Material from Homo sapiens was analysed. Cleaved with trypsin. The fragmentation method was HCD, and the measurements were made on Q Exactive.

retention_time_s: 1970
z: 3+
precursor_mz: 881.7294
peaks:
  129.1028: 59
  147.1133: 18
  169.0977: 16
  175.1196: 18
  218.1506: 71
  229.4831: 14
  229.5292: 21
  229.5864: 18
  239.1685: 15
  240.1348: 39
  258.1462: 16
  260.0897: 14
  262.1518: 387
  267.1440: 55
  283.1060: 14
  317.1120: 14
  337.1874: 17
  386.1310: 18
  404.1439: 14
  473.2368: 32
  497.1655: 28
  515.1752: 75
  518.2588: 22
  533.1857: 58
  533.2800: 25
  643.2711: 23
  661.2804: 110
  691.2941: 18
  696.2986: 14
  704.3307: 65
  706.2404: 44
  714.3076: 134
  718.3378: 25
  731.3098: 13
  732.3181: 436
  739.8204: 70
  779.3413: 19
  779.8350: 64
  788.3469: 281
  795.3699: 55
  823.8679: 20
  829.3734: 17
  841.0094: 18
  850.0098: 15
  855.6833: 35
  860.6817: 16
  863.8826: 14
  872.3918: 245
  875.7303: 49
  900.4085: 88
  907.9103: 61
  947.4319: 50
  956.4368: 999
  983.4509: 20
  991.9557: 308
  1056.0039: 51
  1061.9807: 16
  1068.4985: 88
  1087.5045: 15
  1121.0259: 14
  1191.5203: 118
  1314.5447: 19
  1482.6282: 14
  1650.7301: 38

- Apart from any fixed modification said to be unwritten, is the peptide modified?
  Yes. What should be reported: carbamidomethylation on C21.

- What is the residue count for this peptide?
  A total of 27 residues.

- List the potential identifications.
  SGDGSEKAPAPAPPPSGSTSC(+57.02)GDRDSR [99%]

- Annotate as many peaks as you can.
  [(956.4368, "y19^2"), (732.3181, "b8"), (262.1518, "y2"), (991.9557, "y20^2"), (788.3469, "y15^2"), (872.3918, "y17^2"), (714.3076, "b8-H2O"), (1191.5203, "b25^2"), (661.2804, "b7"), (900.4085, "b10"), (1068.4985, "b12"), (515.1752, "b6-H2O"), (739.8204, "y14^2"), (779.8350, "y15-NH3^2"), (907.9103, "y18^2"), (533.1857, "b6"), (267.1440, "y4^2"), (795.3699, "y24^3"), (1056.0039, "y21^2"), (947.4319, "y19-H2O^2"), (875.7303, "precursor-H2O^3"), (240.1348, "internal APA"), (533.2800, "y4"), (643.2711, "b7-H2O"), (983.4509, "y20-NH3^2"), (823.8679, "y16^2"), (779.3413, "y15-H2O^2"), (691.2941, "y13^2"), (386.1310, "b5-H2O"), (175.1196, "y1"), (829.3734, "b9"), (337.1874, "internal APAP"), (169.0977, "internal AP"), (258.1462, "internal EK"), (863.8826, "y17-NH3^2"), (404.1439, "b5"), (317.1120, "b4"), (260.0897, "b3"), (731.3098, "y14-NH3^2")]